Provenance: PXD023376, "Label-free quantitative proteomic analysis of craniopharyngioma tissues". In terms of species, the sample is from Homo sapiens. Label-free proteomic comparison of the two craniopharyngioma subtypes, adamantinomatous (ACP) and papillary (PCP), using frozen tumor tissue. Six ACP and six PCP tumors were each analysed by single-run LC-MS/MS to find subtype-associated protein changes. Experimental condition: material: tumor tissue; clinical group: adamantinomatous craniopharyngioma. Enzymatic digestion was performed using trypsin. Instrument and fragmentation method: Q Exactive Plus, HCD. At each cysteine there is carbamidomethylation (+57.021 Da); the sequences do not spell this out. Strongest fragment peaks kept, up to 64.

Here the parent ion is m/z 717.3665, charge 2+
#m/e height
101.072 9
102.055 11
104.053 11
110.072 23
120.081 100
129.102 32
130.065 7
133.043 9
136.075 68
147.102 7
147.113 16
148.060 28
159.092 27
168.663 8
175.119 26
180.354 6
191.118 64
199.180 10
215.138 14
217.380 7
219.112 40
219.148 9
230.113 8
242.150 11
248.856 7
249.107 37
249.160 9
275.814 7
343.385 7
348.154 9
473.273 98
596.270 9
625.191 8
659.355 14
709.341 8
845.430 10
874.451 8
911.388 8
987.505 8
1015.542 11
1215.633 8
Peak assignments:
147.113  y1 +K
473.273  y4 +PQT
659.355  y5 +W
845.430  y6 +W
1015.542  y8 +GI
1215.633  y10 +EA
219.112  b2 +AF
348.154  b3 +E
129.102  y1-H2O
191.118  a2
230.113  internal QT
242.150  internal AGI
101.072  immonium Q
102.055  immonium E
120.081  immonium F
159.092  immonium W
Candidate: AFEAGIWWPQTK (99%)
Mods: none | Mass error: +3.1 ppm | Bonds covered: 7 of 11 | Protein match: Cadherin EGF LAG seven-pass G-type receptor 1 (CELSR1, Q9NYQ6) | Location: 2058-2069 | Precursor neutral mass: 1432.718 Da | Order not shown by the fragments: A1-F2, G5-I6, P9-T11